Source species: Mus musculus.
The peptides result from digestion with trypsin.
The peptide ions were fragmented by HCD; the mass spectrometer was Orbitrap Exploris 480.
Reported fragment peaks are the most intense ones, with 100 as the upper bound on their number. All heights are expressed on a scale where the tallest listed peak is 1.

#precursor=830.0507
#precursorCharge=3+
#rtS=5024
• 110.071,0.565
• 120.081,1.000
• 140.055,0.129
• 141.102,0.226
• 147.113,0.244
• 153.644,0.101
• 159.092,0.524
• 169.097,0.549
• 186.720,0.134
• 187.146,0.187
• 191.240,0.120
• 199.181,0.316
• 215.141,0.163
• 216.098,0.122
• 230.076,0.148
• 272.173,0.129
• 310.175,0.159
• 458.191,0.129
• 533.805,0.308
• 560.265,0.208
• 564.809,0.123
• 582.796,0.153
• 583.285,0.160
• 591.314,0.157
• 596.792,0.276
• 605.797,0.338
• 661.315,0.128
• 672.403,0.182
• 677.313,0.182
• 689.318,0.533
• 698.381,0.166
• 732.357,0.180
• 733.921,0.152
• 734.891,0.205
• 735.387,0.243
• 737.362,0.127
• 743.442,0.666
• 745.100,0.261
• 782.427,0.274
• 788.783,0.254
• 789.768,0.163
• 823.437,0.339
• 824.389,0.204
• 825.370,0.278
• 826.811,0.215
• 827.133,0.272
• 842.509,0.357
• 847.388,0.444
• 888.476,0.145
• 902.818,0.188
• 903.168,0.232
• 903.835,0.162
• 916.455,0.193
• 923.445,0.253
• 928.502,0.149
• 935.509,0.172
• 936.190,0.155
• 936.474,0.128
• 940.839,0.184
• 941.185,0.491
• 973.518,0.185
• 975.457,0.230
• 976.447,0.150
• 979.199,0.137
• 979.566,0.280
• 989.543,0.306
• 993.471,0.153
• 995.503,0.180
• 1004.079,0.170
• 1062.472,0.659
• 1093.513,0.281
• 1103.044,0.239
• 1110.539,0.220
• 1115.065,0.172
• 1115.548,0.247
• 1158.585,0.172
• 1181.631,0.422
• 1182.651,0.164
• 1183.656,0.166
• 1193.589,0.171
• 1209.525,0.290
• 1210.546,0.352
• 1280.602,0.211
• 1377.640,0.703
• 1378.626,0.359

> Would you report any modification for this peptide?
The answer is no.

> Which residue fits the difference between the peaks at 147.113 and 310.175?
The separation is 163.062, consistent with tyrosine (Y) at residue mass 163.063.

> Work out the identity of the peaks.
y(1) +K 147.113
y(2) +Y 310.175
y(4) +SY 560.265
y(5) +T 661.315
y(6) +A 732.357
y(7) +D 847.388
y(8) +Q 975.457
y(9) +S 1062.472
y(10) +F 1209.525
y(11) +A 1280.602
y(12) +P 1377.640
y(12)++ 689.318
b(7) 677.313
b(9) +FV 923.445
b(11)-H2O 1093.513
prec-NH3+++ 824.389
immonium F 120.081
immonium W 159.092

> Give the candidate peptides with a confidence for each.
TGWAGGFFVSTPAFSQDATSYYK
Assignment confidence: 90%
Next best: none found

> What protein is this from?
Prolyl endopeptidase FAP (Fap, P97321), residues 344 to 366.

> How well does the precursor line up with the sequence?
We calculate m/z 830.0534, so the error is -3.2 ppm.

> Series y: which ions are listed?
y1, y2, y4, y5, y6, y7, y8, y9, y10, y11 and y12.